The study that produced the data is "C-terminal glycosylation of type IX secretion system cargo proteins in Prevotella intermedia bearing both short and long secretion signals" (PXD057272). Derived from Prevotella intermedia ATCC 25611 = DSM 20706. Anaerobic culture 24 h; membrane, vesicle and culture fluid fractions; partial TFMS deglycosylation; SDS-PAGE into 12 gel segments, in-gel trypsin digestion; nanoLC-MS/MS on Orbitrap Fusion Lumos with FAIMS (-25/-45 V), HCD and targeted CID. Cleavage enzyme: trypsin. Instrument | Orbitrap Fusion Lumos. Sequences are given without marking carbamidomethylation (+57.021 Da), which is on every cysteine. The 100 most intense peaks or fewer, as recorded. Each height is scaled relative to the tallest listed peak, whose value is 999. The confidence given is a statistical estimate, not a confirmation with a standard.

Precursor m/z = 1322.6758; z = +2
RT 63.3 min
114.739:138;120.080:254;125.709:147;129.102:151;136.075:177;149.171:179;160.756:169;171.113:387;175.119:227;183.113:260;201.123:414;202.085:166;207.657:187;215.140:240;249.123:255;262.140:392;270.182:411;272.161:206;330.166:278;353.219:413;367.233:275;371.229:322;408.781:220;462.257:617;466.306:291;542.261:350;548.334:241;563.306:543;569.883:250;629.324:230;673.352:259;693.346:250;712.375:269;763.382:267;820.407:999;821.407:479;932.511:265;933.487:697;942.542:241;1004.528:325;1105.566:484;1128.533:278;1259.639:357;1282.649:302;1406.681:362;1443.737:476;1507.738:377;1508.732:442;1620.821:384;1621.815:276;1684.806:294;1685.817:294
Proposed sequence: GIVTLDTFLLTM[Oxidation]AM[Oxidation]TALGAETSIDK
Estimated confidence: confident
Mods: oxidation on M12 and oxidation on M14
Formula: C115H194N26O40S2
Calculated mass: 2643.3387 Da
Backbone bonds with an ion: 12 of 24
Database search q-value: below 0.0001
Residues whose order the peaks leave open: G1-I2, L5-L9, L10-M14, A19-E20, S22-I23, D24-K25
Annotation:
y8+	820.407
y9+	933.487
y4+	462.257
y5+	563.306
y11+	1105.566
y8+ M+1	821.407
y15-CH4SO+ M+1	1508.732
internal VT	201.123
b4-H2O+	353.219
b3+	270.182
y2+	262.140
b2+	171.113
y16-CH4SO+	1620.821
y15-CH4SO+	1507.738
y14-CH4SO+	1406.681
y13-CH4SO+	1259.639
y10+	1004.528
b4+	371.229
y16+	1684.806
y16+ M+1	1685.817
b5-H2O+	466.306
internal TLD	330.166
y16-CH4SO+ M+1	1621.815
y7+	763.382
internal VT-H2O	183.113
internal TF	249.123
immonium F	120.080
b9-H2O+	942.542
internal TL	215.140
y1-H2O+	129.102